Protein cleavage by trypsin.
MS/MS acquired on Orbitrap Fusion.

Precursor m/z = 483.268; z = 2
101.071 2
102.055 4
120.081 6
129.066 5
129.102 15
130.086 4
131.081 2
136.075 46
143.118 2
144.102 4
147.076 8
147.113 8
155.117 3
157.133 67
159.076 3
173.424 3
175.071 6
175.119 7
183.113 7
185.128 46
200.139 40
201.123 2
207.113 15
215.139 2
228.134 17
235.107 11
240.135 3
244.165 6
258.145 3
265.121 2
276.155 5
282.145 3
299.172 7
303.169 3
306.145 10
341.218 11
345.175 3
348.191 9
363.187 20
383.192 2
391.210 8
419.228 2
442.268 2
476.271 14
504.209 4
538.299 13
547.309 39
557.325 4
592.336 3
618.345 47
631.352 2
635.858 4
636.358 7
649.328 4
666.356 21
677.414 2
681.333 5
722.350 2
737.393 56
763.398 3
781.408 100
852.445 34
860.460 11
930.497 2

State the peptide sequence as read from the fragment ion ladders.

In neutral form, the 2+ precursor at m/z 483.268 has a mass of 964.521 Da.

Stepping through the y ions from the C-terminus, beginning from water plus a proton (19.018):
y1 147.113: +128.095 = K
y2 276.155: +129.042 = E
y3 363.187: +87.032 = S
y4 476.271: +113.084 = L/I
y5 547.309: +71.038 = A
y6 618.345: +71.036 = A
y7 781.408: +163.063 = Y
y8 852.445: +71.037 = A
What is left from the last y ion to MH+: 113.08 = L/I

Take a proton (1.007) as the start and read the b series from the N-terminus:
b2 185.128: +184.121 = a gap consistent with A + L/I
b3 348.191: +163.063 = Y
b4 419.228: +71.037 = A

Result: LAYAALSEK, 964.523 Da (calculated). The ladders do not distinguish L from I.

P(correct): 99%
Labelled peaks: imm E = 102.055 | y_1-H2O = 129.102 | y_1-NH3 = 130.086 | imm Y = 136.075 | y_1 = 147.113 | a_2 = 157.133 | int. LS-H2O = 183.113 | b_2 = 185.128 | int. LS = 201.123 | int. AY-CO = 207.113 | int. AY = 235.107 | y_2-H2O = 258.145 | y_2 = 276.155 | int. AYA = 306.145 | y_3-H2O = 345.175 | b_3 = 348.191 | y_3 = 363.187 | y_7^2 = 391.210 | b_4 = 419.228 | y_4 = 476.271 | y_5 = 547.309 | y_6 = 618.345 | y_7-H2O = 763.398 | y_7 = 781.408 | y_8 = 852.445